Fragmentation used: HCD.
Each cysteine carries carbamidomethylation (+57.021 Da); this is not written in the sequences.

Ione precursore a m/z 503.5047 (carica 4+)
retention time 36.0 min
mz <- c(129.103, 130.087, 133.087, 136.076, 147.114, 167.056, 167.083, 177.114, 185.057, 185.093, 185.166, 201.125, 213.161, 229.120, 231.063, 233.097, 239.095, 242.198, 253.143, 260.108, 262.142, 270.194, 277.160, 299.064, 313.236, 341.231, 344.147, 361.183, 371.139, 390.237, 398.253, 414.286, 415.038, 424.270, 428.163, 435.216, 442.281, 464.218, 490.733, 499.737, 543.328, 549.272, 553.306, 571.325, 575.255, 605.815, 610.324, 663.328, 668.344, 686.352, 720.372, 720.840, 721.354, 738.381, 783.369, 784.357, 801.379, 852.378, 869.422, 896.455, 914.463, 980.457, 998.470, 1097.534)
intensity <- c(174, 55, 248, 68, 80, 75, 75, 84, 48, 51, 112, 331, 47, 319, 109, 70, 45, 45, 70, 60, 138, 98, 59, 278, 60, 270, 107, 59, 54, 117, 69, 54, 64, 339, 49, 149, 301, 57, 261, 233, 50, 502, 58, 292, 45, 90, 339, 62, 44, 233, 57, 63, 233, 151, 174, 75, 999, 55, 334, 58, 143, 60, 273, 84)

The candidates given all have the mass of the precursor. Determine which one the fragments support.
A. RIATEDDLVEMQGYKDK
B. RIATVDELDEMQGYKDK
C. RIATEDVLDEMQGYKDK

Option: A; peptide: RIATEDDLVEMQGYKDK. Matched b and y ion counts: 22 for A, 13 for B and 17 for C.

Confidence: 0.99
Peak labels:
| m/z | ion |
|---|---|
| 129.103 | y1-H2O |
| 130.087 | y1-NH3 |
| 136.076 | imm(Y) |
| 147.114 | y1 |
| 185.166 | int LV-CO |
| 201.125 | int DL-CO |
| 213.161 | int LV |
| 229.120 | int DL |
| 231.063 | int DD |
| 242.198 | a2 |
| 260.108 | int MQ |
| 262.142 | y2 |
| 270.194 | b2 |
| 277.160 | b5-H2O++ |
| 313.236 | a3 |
| 341.231 | b3 |
| 344.147 | int DDL |
| 361.183 | y6-NH3++ |
| 390.237 | y3 |
| 414.286 | a4 |
| 424.270 | b4-H2O |
| 435.216 | y7++ |
| 442.281 | b4 |
| 464.218 | int GYKD |
| 490.733 | y8-H2O++ |
| 499.737 | y8++ |
| 543.328 | a5 |
| 549.272 | y9++ |
| 553.306 | y4 |
| 571.325 | b5 |
| 605.815 | y10++ |
| 610.324 | y5 |
| 663.328 | y11++ |
| 668.344 | b6-H2O |
| 686.352 | b6 |
| 720.372 | y6-H2O |
| 720.840 | y12++ |
| 721.354 | y6-NH3 |
| 738.381 | y6 |
| 783.369 | b7-H2O |
| 784.357 | b7-NH3 |
| 801.379 | b7 |
| 869.422 | y7 |
| 896.455 | b8-H2O |
| 914.463 | b8 |
| 980.457 | y8-H2O |
| 998.470 | y8 |
| 1097.534 | y9 |